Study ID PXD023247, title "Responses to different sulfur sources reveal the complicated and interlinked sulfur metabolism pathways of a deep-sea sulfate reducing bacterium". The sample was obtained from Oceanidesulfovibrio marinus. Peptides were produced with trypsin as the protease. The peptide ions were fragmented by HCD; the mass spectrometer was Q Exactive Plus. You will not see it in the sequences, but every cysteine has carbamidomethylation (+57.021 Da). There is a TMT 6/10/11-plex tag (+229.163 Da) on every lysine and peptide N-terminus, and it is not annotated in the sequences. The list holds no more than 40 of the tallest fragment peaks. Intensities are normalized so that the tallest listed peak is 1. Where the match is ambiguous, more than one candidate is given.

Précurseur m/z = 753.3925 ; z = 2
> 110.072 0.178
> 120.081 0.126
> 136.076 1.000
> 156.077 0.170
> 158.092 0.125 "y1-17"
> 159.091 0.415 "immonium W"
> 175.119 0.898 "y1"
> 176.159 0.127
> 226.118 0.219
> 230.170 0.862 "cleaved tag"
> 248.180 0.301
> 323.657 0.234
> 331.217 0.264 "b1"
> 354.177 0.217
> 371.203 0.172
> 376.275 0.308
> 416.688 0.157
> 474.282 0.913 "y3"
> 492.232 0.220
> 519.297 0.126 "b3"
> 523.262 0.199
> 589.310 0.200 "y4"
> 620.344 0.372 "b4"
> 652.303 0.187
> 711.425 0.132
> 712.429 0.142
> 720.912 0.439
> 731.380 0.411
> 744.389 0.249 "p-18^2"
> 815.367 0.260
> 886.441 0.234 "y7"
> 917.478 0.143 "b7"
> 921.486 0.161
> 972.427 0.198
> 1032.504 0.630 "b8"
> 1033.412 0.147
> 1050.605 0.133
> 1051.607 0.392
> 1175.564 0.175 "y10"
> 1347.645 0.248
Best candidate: TSTTPAEDWIR
P(correct): 99%
Could also be: none close
Formula: C63[13C]4H105N16[15N]O22 | Calculated monoisotopic mass: 1504.7725 Da | Precursor mass error: -1.3 ppm | Cleavages seen: 6 of 10 | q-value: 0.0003 | Organism: Oceanidesulfovibrio marinus | Order not shown by the fragments: S2-T3, P5-E7, W9-I10